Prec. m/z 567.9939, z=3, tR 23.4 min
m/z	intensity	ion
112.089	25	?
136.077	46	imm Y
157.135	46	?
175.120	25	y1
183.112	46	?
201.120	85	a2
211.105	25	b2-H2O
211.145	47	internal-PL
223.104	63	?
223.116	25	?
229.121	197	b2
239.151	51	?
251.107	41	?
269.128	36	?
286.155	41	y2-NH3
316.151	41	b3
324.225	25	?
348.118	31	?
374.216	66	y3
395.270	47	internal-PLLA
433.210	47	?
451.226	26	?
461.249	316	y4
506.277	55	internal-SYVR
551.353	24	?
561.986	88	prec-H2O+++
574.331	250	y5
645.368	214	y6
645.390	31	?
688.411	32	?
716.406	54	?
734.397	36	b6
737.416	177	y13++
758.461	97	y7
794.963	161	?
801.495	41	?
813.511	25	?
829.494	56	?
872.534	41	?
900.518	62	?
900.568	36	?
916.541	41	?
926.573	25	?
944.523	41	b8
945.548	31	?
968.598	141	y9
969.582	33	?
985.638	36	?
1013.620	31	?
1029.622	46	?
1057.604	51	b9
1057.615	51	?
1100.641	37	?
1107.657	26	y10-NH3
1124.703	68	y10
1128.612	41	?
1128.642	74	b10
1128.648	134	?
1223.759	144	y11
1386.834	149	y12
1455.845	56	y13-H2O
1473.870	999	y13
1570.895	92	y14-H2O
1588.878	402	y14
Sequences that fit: {"LDSYVRPLLAISAQR": "very strong, 99%"}
Mods: none | Calculated monoisotopic mass: 1700.9574 Da | Error: +1.5 ppm | Cleavages seen: 12 of 14 | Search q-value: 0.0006 | Neutral mass: 1700.960 Da | Order taken from the database: P7-L8, A13-Q14

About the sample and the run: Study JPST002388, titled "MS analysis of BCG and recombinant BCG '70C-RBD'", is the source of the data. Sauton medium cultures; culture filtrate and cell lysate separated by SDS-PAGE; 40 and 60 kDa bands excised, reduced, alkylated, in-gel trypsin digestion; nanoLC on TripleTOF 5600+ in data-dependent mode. Conditions of this sample: organism: Mycobacterium bovis BCG; medium: Sauton medium; extract: SDS-PAGE gel band, in-gel trypsin digest. For digestion, trypsin was used. Instrument | TripleTOF 5600.